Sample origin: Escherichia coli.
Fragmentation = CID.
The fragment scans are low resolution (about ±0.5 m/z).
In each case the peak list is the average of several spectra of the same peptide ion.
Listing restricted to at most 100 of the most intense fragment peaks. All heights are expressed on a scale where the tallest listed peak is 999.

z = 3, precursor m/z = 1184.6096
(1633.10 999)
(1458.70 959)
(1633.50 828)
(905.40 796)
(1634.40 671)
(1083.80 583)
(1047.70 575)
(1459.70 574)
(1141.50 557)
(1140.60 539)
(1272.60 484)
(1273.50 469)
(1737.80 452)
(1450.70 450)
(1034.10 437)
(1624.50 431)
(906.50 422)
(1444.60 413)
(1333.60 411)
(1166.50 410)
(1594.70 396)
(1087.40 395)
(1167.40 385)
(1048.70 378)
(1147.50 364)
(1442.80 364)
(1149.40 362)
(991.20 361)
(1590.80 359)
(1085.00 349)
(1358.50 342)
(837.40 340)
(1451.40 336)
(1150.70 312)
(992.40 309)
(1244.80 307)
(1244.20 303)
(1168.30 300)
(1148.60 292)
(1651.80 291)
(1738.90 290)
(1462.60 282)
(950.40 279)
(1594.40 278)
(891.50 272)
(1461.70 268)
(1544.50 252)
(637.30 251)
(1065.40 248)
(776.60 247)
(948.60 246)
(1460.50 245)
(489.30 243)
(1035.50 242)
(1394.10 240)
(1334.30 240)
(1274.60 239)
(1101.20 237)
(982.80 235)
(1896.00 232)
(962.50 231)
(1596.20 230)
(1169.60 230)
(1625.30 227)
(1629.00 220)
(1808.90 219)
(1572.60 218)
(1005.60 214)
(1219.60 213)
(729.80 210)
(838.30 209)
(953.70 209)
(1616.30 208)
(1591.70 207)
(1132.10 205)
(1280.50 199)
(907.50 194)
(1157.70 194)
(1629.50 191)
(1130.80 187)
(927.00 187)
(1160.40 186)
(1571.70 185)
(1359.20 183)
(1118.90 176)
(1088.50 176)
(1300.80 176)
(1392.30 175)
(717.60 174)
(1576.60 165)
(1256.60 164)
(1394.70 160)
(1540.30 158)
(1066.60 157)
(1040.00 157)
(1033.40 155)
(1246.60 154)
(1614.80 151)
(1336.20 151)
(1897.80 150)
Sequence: NHLTGETQALHAPVVVNAAGIWGQHIAEYADLR (prob. 0.99)
Theoretical neutral mass: 3550.8069 Da
Bonds covered: 17 of 32
Protein match: Anaerobic glycerol-3-phosphate dehydrogenase subunit A (glpA, P0A9C0)
Stretches of unproven order: N1-L3, T4-E6, T7-Q8, H11-N17, G23-Q24, Y29-D31, L32-R33
Fragment annotation: 1633.10 b_31^2+ | 1458.70 y_12 | 1047.70 b_21^2+ | 1459.70 y_12 isotope | 1140.60 b_22^2+ or y_21^2+ | 1272.60 y_11 | 1450.70 y_27^2+ | 1594.70 y_30^2+ | 1087.40 y_9 | 991.20 b_20^2+ | 1358.50 b_26^2+ | 837.40 y_7 | 1244.20 y_23^2+ | 950.40 y_8 | 891.50 b_17^2+ | 637.30 y_5 | 1065.40 b_10 | 1394.10 b_27^2+ | 962.50 b_19^2+ | 1629.00 y_14 | 1572.60 y_13 isotope | 729.80 y_12^2+ | 838.30 y_7 isotope | 927.00 b_18^2+ | 1571.70 y_13 | 1088.50 y_9 isotope | 1300.80 y_24^2+ | 1256.60 b_12-17 | 1066.60 b_10 isotope | 1336.20 y_25^2+